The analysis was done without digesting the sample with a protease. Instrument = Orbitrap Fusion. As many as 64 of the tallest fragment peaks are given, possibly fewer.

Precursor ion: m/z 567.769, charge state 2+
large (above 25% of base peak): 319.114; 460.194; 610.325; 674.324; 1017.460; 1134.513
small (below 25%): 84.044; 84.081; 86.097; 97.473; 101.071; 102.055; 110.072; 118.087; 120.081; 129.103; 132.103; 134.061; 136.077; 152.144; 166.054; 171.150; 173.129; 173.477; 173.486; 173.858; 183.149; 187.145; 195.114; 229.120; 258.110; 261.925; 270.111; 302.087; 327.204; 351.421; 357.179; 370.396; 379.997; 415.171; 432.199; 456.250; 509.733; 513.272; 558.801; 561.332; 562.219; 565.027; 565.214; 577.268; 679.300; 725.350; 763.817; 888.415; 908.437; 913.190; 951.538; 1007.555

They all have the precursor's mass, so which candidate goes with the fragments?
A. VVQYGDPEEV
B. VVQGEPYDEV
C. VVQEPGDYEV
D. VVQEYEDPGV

Best fit: C
Number of matched b and y ions: 4 for A, 6 for B, 8 for C and 5 for D.

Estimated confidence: firm
Fragment ions: 118.087: y1, 679.300: y6, 327.204: b3, 456.250: b4, 610.325: b6, 725.350: b7, 888.415: b8, 1017.460: b9, 229.120: y2-H2O, 171.150: a2, 270.111: internal PGD, 357.179: internal VQE, 562.219: internal PGDYE, 84.044: E-H2O immonium, 101.071: Q immonium, 102.055: E immonium, 136.077: Y immonium